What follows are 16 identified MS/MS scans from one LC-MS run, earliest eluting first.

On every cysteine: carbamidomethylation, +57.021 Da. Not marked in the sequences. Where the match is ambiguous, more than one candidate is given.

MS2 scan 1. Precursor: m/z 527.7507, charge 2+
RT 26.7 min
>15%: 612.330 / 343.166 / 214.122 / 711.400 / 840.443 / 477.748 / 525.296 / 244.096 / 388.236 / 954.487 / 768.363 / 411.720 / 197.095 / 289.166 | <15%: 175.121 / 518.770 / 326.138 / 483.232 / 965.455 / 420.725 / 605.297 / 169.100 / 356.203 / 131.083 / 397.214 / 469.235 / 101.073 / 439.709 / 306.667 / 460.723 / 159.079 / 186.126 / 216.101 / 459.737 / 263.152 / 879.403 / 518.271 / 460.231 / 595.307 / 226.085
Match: SAQYSDVER
Confidence: fairly confident, 90%
Not ruled out: nothing close
Monoisotopic mass: 1053.4727 Da | Intensity explained: 10% | Observed mass: 1053.487 Da
Peak annotations:
768.363,y6
175.121,y1
605.297,y5
131.083,a2
439.709,y7-H2O++
159.079,b2

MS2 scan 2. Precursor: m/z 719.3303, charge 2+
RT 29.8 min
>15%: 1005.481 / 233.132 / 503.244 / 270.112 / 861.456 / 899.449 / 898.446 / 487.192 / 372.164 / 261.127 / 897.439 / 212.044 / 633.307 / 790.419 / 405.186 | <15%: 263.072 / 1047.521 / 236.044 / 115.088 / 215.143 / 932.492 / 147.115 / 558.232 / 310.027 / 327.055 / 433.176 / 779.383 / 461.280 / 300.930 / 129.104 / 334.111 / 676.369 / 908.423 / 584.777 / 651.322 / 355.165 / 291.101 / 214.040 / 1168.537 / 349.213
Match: GDPYPEQCAATTK
Confidence: confident, 99%
Not ruled out: nothing close
Monoisotopic mass: 1436.6242 Da | Intensity explained: 39% | Observed mass: 1436.646 Da
Peak annotations:
1005.481,y9
503.244,y9++
270.112,b3
633.307,y11++
147.115,y1
433.176,b4
779.383,y7
129.104,y1-H2O
908.423,y8
584.777,y10++
651.322,y6
355.165,internal PEQ
1168.537,y10
349.213,y3
Apparently also in the isolation window: EIM[Oxidation]DAANNTGSAVK [z=2] - y5 461.280, y7 676.369, y8 790.419, y9 861.456, y10 932.492, y11 1047.521

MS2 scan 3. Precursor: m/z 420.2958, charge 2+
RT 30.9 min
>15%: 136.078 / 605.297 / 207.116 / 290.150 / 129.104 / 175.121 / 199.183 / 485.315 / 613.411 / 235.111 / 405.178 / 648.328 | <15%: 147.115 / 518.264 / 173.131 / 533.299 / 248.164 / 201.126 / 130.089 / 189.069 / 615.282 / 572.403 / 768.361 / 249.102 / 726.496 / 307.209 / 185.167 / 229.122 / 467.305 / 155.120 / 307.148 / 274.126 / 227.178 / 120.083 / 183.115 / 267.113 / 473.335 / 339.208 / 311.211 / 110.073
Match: LIKPAGIK
Confidence: fairly confident, 90%
Not ruled out: nothing close
Monoisotopic mass: 838.5640 Da | Intensity explained: 21% | Observed mass: 838.577 Da
Peak annotations:
129.104,y1-H2O
199.183,a2
485.315,y5
613.411,y6
147.115,y1
130.089,y1-NH3
726.496,y7
307.209,y6++
227.178,b2
Apparently also in the isolation window: AYSIDDR [z=2] - y1 175.121, b2 235.111, y2 290.150, y3 405.178, y4 518.264, y5 605.297, y6 768.361

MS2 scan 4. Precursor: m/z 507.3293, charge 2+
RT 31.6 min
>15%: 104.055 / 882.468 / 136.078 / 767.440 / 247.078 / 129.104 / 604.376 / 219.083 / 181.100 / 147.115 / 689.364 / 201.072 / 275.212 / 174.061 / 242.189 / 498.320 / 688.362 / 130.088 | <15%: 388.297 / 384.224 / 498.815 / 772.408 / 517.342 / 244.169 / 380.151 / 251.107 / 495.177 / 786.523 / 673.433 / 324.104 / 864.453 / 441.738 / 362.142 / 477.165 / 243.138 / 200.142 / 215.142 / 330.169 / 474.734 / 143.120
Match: QVIEAVVKK
Confidence: fairly confident, 90%
Not ruled out: nothing close
Monoisotopic mass: 1012.6281 Da | Intensity explained: 13% | Observed mass: 1012.644 Da
Peak annotations:
147.115,y1
275.212,y2
498.320,p-H2O++
130.088,y1-NH3
498.815,p-NH3++
786.523,y7
673.433,y6
200.142,a2

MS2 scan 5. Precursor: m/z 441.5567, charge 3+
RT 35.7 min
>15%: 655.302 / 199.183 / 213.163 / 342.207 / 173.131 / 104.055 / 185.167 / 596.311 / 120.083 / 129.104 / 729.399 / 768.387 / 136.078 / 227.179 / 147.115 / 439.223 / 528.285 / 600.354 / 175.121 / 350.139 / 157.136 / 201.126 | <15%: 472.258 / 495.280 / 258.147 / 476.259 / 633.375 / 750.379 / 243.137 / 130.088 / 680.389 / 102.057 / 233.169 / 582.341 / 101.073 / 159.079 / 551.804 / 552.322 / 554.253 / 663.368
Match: MSDFIEKEPAR
Confidence: confident, 99%
Not ruled out: nothing close
Monoisotopic mass: 1321.6336 Da | Intensity explained: 24% | Observed mass: 1321.648 Da
Peak annotations:
104.055,imm M
596.311,y10++
120.083,imm F
729.399,y6
600.354,y5
175.121,y1
350.139,internal SDF
472.258,y4
495.280,y8++
102.057,imm E
582.341,y5-H2O

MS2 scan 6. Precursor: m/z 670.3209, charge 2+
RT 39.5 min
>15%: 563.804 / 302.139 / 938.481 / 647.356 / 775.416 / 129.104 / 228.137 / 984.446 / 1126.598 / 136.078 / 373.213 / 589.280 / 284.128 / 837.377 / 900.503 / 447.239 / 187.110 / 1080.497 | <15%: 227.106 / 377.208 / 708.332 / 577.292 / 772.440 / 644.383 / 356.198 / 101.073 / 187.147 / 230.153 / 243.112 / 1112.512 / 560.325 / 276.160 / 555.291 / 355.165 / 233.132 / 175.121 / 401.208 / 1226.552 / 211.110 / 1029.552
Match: INQFEMAETKE
Confidence: confident, 99%
Not ruled out: nothing close
Monoisotopic mass: 1338.6126 Da | Intensity explained: 31% | Observed mass: 1338.627 Da
Peak annotations:
302.139,internal AET
228.137,b2
984.446,y8
284.128,internal AET-H2O
837.377,y7
377.208,y3
708.332,y6
577.292,y5
356.198,b3
101.073,imm Q
1112.512,y9
276.160,y2
1226.552,y10
211.110,b2-NH3

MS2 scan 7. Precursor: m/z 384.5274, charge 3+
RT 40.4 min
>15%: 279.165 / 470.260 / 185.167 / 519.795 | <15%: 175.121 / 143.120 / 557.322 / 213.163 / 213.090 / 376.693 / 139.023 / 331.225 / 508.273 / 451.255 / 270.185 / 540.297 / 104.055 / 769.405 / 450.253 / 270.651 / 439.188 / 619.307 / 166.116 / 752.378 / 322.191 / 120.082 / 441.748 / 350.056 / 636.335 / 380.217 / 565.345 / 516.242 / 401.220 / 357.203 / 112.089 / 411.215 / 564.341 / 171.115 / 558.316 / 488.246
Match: RNNMQWFR
Confidence: fairly confident, 90%
Not ruled out: nothing close
Monoisotopic mass: 1150.5454 Da | Intensity explained: 12% | Observed mass: 1150.560 Da
Peak annotations:
175.121,y1
508.273,y3
104.055,imm M
619.307,y4-NH3
322.191,y2
120.082,imm F
636.335,y4
516.242,b4
357.203,a3
112.089,imm R-NH3
488.246,a4

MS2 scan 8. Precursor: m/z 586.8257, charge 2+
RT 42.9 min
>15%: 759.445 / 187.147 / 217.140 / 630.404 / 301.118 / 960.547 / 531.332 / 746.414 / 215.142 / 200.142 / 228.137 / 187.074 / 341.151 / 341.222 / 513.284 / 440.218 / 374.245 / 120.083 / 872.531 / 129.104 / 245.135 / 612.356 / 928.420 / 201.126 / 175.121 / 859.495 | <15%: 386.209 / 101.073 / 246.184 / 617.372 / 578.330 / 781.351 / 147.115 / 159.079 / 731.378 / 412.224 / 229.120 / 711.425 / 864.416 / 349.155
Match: GENIEVTAAIR
Confidence: confident, 99%
Not ruled out: nothing close
Monoisotopic mass: 1171.6197 Da | Intensity explained: 31% | Observed mass: 1171.637 Da
Peak annotations:
759.445,y7
630.404,y6
301.118,b3
531.332,y5
187.074,b2
872.531,y8
175.121,y1
159.079,a2

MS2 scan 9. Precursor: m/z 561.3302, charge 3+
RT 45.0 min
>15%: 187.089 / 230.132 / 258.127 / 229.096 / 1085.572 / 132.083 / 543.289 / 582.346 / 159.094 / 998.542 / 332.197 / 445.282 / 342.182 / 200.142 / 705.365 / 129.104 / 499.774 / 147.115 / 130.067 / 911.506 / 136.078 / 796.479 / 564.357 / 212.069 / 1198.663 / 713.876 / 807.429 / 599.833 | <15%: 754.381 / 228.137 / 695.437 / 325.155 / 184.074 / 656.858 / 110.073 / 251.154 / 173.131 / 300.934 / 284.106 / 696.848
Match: HLTVLPTISSTNTVAK
Confidence: fairly confident, 90%
Not ruled out: nothing close
Monoisotopic mass: 1680.9410 Da | Intensity explained: 8% | Observed mass: 1680.969 Da
Peak annotations:
129.104,y1-H2O
147.115,y1
564.357,b5
807.429,y8
110.073,imm H
251.154,b2

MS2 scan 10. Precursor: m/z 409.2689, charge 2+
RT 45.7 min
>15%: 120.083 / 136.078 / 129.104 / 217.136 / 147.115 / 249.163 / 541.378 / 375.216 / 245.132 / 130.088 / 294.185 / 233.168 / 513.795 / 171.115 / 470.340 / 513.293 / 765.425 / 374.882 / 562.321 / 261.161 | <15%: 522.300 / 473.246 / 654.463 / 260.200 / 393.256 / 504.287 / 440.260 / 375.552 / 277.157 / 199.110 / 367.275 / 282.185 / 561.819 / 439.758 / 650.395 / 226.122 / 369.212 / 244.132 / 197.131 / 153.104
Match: YLAPILK
Confidence: confident, 99%
Not ruled out: nothing close
Monoisotopic mass: 816.5109 Da | Intensity explained: 40% | Observed mass: 816.523 Da
Peak annotations:
136.078,imm Y
129.104,y1-H2O
147.115,y1
249.163,a2
541.378,y5
130.088,y1-NH3
470.340,y4
654.463,y6
260.200,y2
277.157,b2
282.185,internal LAP
Apparently also in the isolation window: TPFLDKEVFK [z=3] - b2 199.110, y2 294.185, y3 393.256, y4 522.300, y5 650.395, y6 765.425

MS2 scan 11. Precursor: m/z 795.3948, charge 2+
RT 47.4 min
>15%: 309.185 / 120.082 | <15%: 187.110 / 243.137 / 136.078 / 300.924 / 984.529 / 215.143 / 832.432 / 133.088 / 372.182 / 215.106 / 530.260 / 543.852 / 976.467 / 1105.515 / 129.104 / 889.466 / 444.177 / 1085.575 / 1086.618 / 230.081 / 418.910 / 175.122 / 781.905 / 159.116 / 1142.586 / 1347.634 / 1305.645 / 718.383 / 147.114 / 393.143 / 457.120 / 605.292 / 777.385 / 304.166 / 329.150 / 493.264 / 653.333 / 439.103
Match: ELELMEPTELEEK
Confidence: fairly confident, 90%
Not ruled out: nothing close
Monoisotopic mass: 1588.7542 Da | Intensity explained: 12% | Observed mass: 1588.775 Da
Peak annotations:
243.137,b2
215.143,a2
372.182,b3
1105.515,y9
129.104,y1-H2O
1347.634,y11
147.114,y1

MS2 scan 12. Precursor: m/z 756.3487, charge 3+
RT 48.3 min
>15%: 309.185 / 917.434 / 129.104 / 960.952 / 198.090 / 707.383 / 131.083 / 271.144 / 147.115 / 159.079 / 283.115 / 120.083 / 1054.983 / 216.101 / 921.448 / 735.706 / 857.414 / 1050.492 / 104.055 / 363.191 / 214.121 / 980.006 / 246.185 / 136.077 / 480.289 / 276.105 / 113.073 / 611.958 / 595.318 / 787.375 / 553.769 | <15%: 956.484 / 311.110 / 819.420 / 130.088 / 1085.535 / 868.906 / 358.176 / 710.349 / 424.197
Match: ASGMSPYMNDKEVFDDYAVK
Confidence: confident, 99%
Not ruled out: nothing close
Monoisotopic mass: 2265.9922 Da | Intensity explained: 61% | Observed mass: 2266.024 Da
Peak annotations:
917.434,y15++
129.104,y1-H2O
960.952,y16++
198.090,b3-H2O
131.083,a2
147.115,y1
159.079,b2
120.083,imm F
1054.983,y18++
216.101,b3
857.414,y7
104.055,imm M
246.185,y2
136.077,imm Y
480.289,y4
276.105,internal SGM
595.318,y5
787.375,y13++
956.484,y8
130.088,y1-NH3
1085.535,y9
868.906,y14++
358.176,internal NDK
710.349,y6
Apparently also in the isolation window: M[Oxidation]YIDKPGGIDIEDCALVSEK [z=3] - b2 311.110, y3 363.191, b3 424.197, y8 921.448, y9 1050.492

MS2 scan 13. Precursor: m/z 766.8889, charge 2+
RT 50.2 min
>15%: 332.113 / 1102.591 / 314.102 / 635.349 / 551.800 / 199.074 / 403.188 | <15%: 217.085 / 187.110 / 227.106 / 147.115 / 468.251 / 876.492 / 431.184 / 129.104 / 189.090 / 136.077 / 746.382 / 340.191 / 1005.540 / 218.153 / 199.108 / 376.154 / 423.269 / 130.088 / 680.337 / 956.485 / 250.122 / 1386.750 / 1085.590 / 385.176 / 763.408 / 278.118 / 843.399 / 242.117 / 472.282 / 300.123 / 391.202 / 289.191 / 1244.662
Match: DTDVPELQPDYLK
Confidence: confident, 99%
Not ruled out: nothing close
Monoisotopic mass: 1531.7406 Da | Intensity explained: 87% | Observed mass: 1531.763 Da
Peak annotations:
332.113,b3
1102.591,y9
314.102,b3-H2O
635.349,y5
551.800,y9++
199.074,b2-H2O
403.188,a4
217.085,b2
227.106,internal PE
147.115,y1
468.251,internal PELQ
876.492,y7
431.184,b4
129.104,y1-H2O
189.090,a2
136.077,imm Y
746.382,y6-NH3
340.191,internal PEL
1005.540,y8
376.154,internal PDY
423.269,y3
130.088,y1-NH3
680.337,internal PELQPD
763.408,y6

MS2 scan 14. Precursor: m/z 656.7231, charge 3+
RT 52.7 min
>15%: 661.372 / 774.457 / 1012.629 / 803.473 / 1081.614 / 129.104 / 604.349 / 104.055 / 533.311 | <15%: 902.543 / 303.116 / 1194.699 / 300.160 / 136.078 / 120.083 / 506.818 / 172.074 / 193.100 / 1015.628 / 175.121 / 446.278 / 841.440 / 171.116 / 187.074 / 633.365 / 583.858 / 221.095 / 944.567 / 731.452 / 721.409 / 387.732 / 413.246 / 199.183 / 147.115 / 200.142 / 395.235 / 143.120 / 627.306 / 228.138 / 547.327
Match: IKLAQLGNDAGIIGASSLAR
Confidence: fairly confident, 90%
Not ruled out: nothing close
Monoisotopic mass: 1967.1164 Da | Intensity explained: 49% | Observed mass: 1967.147 Da
Peak annotations:
661.372,y7
774.457,y8
1081.614,b11
604.349,y6
533.311,y5
1194.699,b12
172.074,internal GN
175.121,y1
446.278,y4
171.116,internal LG
187.074,internal DA
944.567,y10
387.732,y8++
143.120,internal LG-CO

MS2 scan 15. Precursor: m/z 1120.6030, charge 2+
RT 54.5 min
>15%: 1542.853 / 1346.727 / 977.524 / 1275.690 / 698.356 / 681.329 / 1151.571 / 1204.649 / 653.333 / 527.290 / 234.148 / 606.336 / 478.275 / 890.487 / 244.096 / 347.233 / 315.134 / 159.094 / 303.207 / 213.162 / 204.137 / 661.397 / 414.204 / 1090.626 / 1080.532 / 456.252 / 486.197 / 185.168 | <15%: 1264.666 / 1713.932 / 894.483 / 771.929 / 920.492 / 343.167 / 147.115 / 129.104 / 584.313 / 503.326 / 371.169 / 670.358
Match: IVDQAGNPVAANISGNIQMLSK
Confidence: confident, 99%
Not ruled out: nothing close
Monoisotopic mass: 2239.1631 Da | Intensity explained: 77% | Observed mass: 2239.191 Da
Peak annotations:
1542.853,y15
1346.727,y13
977.524,y9
1275.690,y12
698.356,b7
681.329,b7-NH3
1204.649,y11
527.290,b5
234.148,y2
606.336,y5
478.275,y4
890.487,y8
244.096,internal DQ
347.233,y3
315.134,internal DQA
213.162,b2
414.204,internal VDQA
456.252,b4
185.168,a2
1713.932,y17
894.483,b9
771.929,y15++
343.167,internal VDQ
147.115,y1
129.104,y1-H2O
584.313,b6
371.169,internal QAGN
670.358,a7

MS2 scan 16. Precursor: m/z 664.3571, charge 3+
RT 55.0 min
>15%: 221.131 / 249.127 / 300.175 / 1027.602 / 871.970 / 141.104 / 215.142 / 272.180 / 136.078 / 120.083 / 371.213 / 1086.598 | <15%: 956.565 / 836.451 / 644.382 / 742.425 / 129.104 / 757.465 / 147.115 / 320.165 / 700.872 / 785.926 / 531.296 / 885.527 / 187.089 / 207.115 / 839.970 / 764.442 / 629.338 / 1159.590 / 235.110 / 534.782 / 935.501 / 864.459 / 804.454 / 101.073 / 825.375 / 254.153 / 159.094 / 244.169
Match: TFATGIAGISHAADSLM[Oxidation]AIK
Confidence: fairly confident, 90%
Not ruled out: nothing close
Monoisotopic mass: 1990.0194 Da | Intensity explained: 46% | Observed mass: 1990.049 Da
Peak annotations:
221.131,a2
249.127,b2
871.970,y18++
120.083,imm F
836.451,y17++
129.104,y1-H2O
147.115,y1
320.165,b3
700.872,y14++
785.926,y16++
839.970,y18-CH4SO++
1159.590,y11
935.501,y9
864.459,y8
804.454,y17-CH4SO++
Apparently also in the isolation window: LWAAQLINAAQK [z=2] - b2 300.175, b3 371.213, y5 531.296, y6 644.382, y7 757.465, y8 885.527, y9 956.565, y10 1027.602

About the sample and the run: Sample details: material: bacterial cells; medium: meat simulation medium; time: exponential growth phase. Proteolysis: trypsin. Peptides were fragmented with HCD and the spectra were recorded on Q Exactive HF-X.